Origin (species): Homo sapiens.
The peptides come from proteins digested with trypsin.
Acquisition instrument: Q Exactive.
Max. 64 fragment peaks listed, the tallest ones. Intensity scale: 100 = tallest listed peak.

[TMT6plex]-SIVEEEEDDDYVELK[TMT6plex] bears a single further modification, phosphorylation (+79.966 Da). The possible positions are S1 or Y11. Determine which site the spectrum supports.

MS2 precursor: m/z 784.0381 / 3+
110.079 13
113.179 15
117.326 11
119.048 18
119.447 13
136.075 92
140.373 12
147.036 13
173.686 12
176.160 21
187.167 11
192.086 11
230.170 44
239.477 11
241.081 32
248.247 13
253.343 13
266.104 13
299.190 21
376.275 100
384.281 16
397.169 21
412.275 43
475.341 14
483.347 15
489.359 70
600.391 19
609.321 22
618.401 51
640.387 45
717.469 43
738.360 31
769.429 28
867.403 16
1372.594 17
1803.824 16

S1 fits b_1 at 397.169, b_3 at 609.321 and b_4 at 738.360; the alternative, Y11, fails to. It is on S1, making the peptide [TMT6plex]-S[Phospho]IVEEEEDDDYVELK[TMT6plex].

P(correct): 99%
Ions assigned: 376.275 is y_1 | 136.075 is imm. Y | 489.359 is y_2 | 618.401 is y_3 | 640.387 is b_4-H3PO4 | 230.170 is intact tag | 412.275 is b_2-H3PO4 | 717.469 is y_4 | 738.360 is b_4 | 769.429 is b_5-H3PO4 | 609.321 is b_3 | 397.169 is b_1 | 600.391 is y_3-H2O | 1372.594 is b_10-H3PO4 | 867.403 is b_5